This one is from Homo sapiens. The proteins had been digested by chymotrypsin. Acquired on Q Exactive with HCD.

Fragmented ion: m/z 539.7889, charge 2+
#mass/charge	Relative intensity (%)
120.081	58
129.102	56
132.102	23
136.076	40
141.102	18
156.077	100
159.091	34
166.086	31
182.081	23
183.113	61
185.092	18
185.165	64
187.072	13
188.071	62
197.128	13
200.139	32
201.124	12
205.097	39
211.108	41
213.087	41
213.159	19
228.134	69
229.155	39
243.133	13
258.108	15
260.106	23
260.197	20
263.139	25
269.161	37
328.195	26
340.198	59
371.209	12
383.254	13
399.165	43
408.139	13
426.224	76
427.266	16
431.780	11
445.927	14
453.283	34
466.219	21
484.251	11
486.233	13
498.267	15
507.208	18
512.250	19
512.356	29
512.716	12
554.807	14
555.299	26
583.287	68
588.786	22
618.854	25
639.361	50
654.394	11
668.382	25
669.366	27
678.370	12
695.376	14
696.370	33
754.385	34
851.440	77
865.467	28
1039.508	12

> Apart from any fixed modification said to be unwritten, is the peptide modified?
Modifications to report: none.

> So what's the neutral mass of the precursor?
Evaluating 2 × (m/z − 1.00728) gives 1077.563 Da.

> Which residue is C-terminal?
Histidine, i.e. H.

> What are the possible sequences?
INPDWIALH (99%)

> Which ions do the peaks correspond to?
156.077: y1
159.091: Imm-W
200.139: a2
211.108: b2-NH3
228.134: b2
269.161: y2
340.198: y3
371.209: internal WIA
399.165: internal PDW
426.224: y7²⁺
453.283: y4
486.233: internal DWIA
512.250: internal PDWI
583.287: internal PDWIA
639.361: y5
696.370: internal PDWIAL
754.385: y6
851.440: y7

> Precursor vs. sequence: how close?
Error in ppm: +2.3 (calculated m/z 539.7876).

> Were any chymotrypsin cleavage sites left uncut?
missed=2; after W5 and L8.

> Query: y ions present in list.
y1, y2, y3, y4, y5, y6 and y7.

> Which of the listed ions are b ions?
b2.